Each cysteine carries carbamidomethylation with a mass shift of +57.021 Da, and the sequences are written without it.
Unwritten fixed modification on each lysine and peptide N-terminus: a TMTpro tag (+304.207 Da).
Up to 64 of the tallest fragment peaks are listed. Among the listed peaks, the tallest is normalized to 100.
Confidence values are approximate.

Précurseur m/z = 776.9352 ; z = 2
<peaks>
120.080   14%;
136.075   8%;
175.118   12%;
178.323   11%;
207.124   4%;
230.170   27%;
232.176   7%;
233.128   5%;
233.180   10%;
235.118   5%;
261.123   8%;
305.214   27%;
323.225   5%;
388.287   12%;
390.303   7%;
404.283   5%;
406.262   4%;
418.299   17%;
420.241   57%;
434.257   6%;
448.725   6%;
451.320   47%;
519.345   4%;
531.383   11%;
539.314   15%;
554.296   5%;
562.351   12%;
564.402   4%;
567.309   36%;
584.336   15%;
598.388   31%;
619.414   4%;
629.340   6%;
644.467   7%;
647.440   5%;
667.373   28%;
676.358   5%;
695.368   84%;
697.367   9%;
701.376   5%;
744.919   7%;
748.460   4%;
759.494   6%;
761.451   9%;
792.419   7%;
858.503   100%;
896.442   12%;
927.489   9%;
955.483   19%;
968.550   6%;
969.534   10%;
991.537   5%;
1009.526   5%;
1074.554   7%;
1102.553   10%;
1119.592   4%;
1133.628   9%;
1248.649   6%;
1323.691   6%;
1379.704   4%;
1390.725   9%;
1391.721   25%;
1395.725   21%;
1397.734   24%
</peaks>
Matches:
1. DFQPYFK (99%)
Modifications: only the fixed ones
Chemical formula: C63[13C]14H111N11[15N]4O18
Matched intensity: 59%
Bonds covered: 6 of 6
Annotation:
858.50	y4
695.37	b3
420.24	b1
451.32	y1
567.31	b2
598.39	y2
667.37	a3
305.21	cleaved tag
955.48	b5
539.31	a2
120.08	imm F
969.53	y5-NH3
1102.55	b6
761.45	y3
927.49	a5
1133.63	y6
136.08	imm Y
261.12	int PY
792.42	b4
1074.55	a6
233.13	int PY-CO

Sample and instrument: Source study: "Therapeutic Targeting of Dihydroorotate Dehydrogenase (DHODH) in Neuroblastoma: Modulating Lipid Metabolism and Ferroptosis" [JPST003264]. Origin (species): Homo sapiens. Sample details: strain: SK-N-BE(2)C; material: cells; medium: DMEM with 10% fetal bovine serum; mixed conditions: Regorafenib vs DMSO vehicle, DHODH shRNA knockdown vs LacZ control; fraction: fraction 7. The peptides come from proteins digested with trypsin. Instrument: Orbitrap Fusion Lumos, HCD.